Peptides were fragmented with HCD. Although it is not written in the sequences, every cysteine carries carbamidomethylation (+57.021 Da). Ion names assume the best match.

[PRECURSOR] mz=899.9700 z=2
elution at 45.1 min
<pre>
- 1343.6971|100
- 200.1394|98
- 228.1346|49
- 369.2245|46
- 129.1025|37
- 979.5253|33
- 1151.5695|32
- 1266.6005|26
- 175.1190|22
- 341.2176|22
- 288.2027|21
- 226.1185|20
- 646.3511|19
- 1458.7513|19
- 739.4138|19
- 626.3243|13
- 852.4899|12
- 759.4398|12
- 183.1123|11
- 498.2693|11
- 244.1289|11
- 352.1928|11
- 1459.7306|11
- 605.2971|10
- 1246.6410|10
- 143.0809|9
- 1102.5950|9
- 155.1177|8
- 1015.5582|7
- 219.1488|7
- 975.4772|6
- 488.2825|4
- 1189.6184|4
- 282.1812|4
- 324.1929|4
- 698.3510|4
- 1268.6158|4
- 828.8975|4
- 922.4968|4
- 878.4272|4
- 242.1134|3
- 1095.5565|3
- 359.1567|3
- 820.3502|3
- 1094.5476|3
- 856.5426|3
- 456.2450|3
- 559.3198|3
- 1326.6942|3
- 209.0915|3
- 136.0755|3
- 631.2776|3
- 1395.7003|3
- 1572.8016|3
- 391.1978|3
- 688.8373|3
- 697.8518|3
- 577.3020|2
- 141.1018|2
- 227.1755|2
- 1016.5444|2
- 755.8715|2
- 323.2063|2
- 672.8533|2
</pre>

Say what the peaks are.
175.1190 [y1]; 369.2245 [y3]; 498.2693 [y4]; 626.3243 [y5]; 739.4138 [y6]; 852.4899 [y7]; 1015.5582 [y8]; 1102.5950 [y9]; 1189.6184 [y10]; 1246.6410 [y11]; 1343.6971 [y12]; 228.1346 [b2]; 341.2176 [b3]; 456.2450 [b4]; 352.1928 [y3-NH3]; 323.2063 [b3-H2O]; 324.1929 [b3-NH3]; 200.1394 [a2]; 227.1755 [int. LL]; 242.1134 [int. PGS]; 605.2971 [int. PGSSYL]; 136.0755 [immonium Y]

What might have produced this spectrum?
NLLDPGSSYLLQEPPR (confident, 99%)

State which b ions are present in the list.
b2, b3 and b4.

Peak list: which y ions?
y1, y3, y4, y5, y6, y7, y8, y9, y10, y11 and y12.

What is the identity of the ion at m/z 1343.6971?
Peak at m/z 1343.6971, assigned y12: the last 12 residues (PGSSYLLQEPPR), charge 1+.

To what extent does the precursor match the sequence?
Calculated m/z 899.9703 implies an error of -0.4 ppm.